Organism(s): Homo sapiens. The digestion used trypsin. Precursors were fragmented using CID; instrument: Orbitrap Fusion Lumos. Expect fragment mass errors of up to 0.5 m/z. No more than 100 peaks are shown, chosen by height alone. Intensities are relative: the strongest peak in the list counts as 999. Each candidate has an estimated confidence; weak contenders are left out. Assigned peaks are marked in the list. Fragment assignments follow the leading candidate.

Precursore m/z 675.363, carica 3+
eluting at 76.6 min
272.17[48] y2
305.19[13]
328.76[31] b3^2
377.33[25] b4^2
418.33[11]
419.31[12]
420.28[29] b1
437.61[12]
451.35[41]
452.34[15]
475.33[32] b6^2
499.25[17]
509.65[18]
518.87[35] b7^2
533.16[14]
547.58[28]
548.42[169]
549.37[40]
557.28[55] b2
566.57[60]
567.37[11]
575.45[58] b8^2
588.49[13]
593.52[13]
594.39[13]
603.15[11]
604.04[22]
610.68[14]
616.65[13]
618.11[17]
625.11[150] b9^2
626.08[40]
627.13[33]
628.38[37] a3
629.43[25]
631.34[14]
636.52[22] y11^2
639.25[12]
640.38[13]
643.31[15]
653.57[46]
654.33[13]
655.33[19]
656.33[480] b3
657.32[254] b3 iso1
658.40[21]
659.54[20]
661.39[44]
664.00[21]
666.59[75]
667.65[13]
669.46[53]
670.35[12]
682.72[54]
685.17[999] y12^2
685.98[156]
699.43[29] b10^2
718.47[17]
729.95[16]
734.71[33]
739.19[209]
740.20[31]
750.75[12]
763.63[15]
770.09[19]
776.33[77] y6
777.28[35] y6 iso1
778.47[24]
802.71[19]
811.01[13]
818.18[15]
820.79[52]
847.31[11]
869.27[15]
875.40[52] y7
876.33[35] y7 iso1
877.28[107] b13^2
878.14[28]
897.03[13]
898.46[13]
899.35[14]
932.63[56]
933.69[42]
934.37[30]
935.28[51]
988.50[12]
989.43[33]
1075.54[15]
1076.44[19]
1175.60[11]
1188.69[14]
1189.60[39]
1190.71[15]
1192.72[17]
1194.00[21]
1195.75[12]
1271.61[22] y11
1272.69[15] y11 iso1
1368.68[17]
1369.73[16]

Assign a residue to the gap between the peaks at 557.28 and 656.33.
They sit 99.05 apart, and that matches valine (V) (residue mass 99.07).

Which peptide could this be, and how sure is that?
(tmtpro)-DHVPPVSLVC(mmts)QNIPR [99%]

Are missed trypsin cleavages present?
None.